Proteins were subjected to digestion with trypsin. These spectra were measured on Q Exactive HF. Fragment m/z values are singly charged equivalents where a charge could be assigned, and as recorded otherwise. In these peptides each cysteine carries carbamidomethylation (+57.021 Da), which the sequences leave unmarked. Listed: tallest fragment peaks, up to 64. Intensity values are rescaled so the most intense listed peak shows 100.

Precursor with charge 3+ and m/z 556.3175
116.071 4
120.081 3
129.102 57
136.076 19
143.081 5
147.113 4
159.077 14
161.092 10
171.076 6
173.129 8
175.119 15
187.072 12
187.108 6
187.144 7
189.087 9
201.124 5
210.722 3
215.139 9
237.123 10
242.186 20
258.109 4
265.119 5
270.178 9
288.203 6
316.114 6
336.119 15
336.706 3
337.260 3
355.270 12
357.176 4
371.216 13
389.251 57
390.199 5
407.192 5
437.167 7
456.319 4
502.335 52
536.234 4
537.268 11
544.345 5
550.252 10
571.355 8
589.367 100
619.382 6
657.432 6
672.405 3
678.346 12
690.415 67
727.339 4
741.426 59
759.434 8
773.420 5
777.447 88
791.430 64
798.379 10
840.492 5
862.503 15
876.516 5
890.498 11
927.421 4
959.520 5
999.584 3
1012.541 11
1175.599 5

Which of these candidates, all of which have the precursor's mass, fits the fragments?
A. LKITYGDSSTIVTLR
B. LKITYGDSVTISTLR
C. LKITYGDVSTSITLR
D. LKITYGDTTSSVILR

It's C: LKITYGDVSTSITLR.

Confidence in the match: 99%
Labelled peaks:
| m/z | ion |
|---|---|
| 175.12 | y1 |
| 288.20 | y2 |
| 389.25 | y3 |
| 502.34 | y4 |
| 589.37 | y5 |
| 690.42 | y6 |
| 777.45 | y7 |
| 876.52 | y8 |
| 242.19 | b2 |
| 355.27 | b3 |
| 456.32 | b4 |
| 619.38 | b5 |
| 791.43 | b7 |
| 890.50 | b8 |
| 571.36 | y5-H2O |
| 672.41 | y6-H2O |
| 336.71 | y6-H2O 2+ |
| 759.43 | y7-H2O |
| 337.26 | b3-H2O |
| 773.42 | b7-H2O |
| 959.52 | b9-H2O |
| 862.50 | a8 |
| 161.09 | int ST-CO |
| 171.08 | int ST-H2O |
| 173.13 | int SI-CO |
| 187.11 | int VS |
| 187.14 | int IT-CO |
| 189.09 | int ST |
| 201.12 | int SI |
| 215.14 | int IT |
| 237.12 | int TY-CO |
| 265.12 | int TY |
| 336.12 | int YGD |
| 437.17 | int TYGD |
| 136.08 | Y immonium |